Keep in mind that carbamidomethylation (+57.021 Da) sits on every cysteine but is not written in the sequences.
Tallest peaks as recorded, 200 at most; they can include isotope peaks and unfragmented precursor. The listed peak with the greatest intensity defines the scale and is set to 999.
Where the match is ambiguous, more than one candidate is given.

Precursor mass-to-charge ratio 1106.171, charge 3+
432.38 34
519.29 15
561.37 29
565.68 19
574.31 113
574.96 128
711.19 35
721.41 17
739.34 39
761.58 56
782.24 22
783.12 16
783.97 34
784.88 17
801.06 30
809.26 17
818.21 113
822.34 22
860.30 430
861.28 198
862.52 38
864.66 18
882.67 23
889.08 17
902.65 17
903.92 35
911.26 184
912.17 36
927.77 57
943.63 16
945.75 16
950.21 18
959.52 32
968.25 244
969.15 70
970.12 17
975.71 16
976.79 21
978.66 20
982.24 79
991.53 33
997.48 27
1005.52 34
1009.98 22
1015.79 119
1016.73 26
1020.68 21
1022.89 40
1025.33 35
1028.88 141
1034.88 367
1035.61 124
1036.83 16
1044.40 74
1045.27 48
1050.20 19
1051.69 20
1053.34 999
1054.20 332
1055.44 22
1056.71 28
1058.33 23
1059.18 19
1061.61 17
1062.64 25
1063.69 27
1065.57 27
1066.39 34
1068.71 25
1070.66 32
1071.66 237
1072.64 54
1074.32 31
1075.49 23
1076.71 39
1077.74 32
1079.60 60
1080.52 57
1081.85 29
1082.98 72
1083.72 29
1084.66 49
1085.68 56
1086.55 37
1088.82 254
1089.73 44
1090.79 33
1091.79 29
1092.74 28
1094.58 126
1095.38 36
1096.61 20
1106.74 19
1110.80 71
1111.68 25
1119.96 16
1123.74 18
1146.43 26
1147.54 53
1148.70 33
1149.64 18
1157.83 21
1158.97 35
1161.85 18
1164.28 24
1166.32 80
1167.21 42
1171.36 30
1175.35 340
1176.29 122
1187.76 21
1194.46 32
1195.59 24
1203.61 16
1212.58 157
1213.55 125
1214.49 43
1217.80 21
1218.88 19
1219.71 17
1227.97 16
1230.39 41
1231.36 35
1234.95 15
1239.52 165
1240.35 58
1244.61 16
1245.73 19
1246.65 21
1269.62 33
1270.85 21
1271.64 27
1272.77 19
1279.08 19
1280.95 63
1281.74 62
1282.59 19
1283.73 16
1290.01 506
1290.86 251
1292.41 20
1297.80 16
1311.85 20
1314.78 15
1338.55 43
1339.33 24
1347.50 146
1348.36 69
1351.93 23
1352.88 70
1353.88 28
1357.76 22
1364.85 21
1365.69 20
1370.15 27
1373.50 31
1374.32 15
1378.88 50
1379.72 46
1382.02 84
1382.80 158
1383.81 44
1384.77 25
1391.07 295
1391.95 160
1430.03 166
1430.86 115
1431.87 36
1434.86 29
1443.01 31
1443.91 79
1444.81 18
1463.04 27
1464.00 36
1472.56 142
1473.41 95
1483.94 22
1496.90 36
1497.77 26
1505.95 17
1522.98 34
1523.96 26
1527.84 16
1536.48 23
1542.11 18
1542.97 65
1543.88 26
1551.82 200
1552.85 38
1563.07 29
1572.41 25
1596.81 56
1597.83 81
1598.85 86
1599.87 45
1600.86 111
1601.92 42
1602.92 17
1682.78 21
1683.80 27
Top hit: SQGTYSDTKEN(deam)GINGELTSADRETAEEVSAR
Certainty: medium, 75%
Other candidates: SQGTYSDTKENGIN(deam)GELTSADRETAEEVSAR - very low, 15%
Positional isomers that this scan does not fully resolve.
Protein match: Microtubule-associated protein 2 (Map2, P20357); Residues: 63-93; Species: Mus musculus; Measured neutral mass: 3315.491 Da
Fragment matches (best match): 432.38: y_4, 561.37: y_5 +E, 991.53: y_9, 1147.54: y_10 +R, 574.31: y_10++, 818.21: y_15++, 911.26: y_17++ +GE, 968.25: y_18++ +N, 1053.34: y_20++ +GI, 1175.35: y_22++ +EN(deam), 1239.52: y_23++ +K, 1290.01: y_24++ +T, 860.30: y_24+++, 1347.50: y_25++ +D, 1391.07: y_26++ +S, 1472.56: y_27++ +Y, 1034.88: y_29+++ +GT, 739.34: b_7, 1212.58: b_11, 1382.80: b_13 +GI, 1682.78: b_16 +NGE, 1166.32: y_22-H2O++, 1015.79: y_28+++ or y_19-H2O++, 1148.70: y_10 13C, 1213.55: b_11 13C, 1383.81: b_13 13C

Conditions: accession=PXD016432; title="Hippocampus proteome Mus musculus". The analysed material came from Mus musculus. The peptides come from proteins digested with trypsin. Which instrument and fragmentation? Orbitrap Fusion ETD and CID. MS2 resolution: low (0.5 m/z tolerance).